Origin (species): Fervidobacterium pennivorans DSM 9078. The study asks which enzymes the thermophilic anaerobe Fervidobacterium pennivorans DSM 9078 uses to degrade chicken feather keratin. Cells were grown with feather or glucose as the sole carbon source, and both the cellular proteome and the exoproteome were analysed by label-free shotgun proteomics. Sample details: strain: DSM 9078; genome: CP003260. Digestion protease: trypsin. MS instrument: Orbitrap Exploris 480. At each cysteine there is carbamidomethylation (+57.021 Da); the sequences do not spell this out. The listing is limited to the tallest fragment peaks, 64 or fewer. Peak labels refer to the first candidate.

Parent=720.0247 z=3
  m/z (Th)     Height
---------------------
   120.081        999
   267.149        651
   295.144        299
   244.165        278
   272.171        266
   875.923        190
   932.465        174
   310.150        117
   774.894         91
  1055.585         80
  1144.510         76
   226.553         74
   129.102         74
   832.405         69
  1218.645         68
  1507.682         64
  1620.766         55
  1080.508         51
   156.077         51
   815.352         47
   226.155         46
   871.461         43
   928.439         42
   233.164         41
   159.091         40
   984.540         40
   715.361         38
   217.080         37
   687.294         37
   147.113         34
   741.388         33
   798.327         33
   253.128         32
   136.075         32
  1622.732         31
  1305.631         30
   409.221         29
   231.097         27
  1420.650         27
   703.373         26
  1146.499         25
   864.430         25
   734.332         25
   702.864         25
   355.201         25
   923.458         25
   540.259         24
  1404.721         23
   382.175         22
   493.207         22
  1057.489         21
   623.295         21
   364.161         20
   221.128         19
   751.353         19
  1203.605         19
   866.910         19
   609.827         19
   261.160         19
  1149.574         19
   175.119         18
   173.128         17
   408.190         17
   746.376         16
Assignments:
120.081: F immonium
267.149: a2
295.144: b2
244.165: y2
875.923: y16(2+)
932.465: y17(2+)
774.894: y14(2+)
1055.585: y10
129.102: y1-H2O
832.405: y15(2+)
1218.645: y11
226.155: y2-H2O
871.461: y8
233.164: internal FL-CO
159.091: W immonium
984.540: y9
715.361: y7
147.113: y1
136.075: Y immonium
231.097: internal TE
702.864: y12(2+)
355.201: y3-H2O
923.458: y17-H2O(2+)
1404.721: y12
866.910: y16-H2O(2+)
609.827: y11(2+)
261.160: internal FL
746.376: y13(2+)
Candidate peptides:
  FFLSDGSWYAIRPSGTEPK	confident, 99%
Modified residues: none | Chemical formula: C101H144N24O29 | Precursor mass error: -0.4 ppm | Explained intensity: 70% | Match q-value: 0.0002 | Source protein: Phosphomannomutase (Ferpe_1295, H9UCY0) | Neutral mass: 2157.052 Da